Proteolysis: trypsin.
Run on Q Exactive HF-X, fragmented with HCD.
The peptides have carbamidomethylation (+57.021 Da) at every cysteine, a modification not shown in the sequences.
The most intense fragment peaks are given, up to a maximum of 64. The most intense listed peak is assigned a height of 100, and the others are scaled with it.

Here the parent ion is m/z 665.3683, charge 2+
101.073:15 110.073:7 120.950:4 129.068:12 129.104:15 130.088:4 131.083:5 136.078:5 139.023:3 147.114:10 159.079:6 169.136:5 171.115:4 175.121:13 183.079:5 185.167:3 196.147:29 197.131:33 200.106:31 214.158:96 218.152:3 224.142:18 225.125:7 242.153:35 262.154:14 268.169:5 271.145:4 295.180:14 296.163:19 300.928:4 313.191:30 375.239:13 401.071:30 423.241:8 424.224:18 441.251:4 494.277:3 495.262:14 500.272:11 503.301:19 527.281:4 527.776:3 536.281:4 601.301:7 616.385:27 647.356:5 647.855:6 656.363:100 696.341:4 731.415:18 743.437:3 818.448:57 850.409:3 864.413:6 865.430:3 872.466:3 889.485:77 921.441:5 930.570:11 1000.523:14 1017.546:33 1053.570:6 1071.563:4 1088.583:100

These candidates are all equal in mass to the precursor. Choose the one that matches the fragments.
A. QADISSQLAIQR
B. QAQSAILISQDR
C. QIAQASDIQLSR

QIAQASDIQLSR, listed as C. The number of matched b and y ions is 2 for A, 3 for B and 13 for C.

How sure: high
Assigned peaks:
y1: 175.121
y2: 262.154
y3: 375.239
y4: 503.301
y5: 616.385
y6: 731.415
y7: 818.448
y8: 889.485
y9: 1017.546
y10: 1088.583
b2: 242.153
b3: 313.191
b4: 441.251
y8-NH3: 872.466
y9-NH3: 1000.523
y9-H2O++: 500.272
y10-NH3: 1071.563
y10-NH3++: 536.281
b2-H2O: 224.142
b2-NH3: 225.125
b3-H2O: 295.180
b3-NH3: 296.163
b4-H2O: 423.241
b4-NH3: 424.224
b5-H2O: 494.277
b5-NH3: 495.262
b7-H2O: 696.341
a1: 101.073
a2: 214.158
precursor-H2O++: 656.363
internal-AS-CO: 131.083
internal-AS: 159.079
internal-AQ: 200.106
internal-AQA: 271.145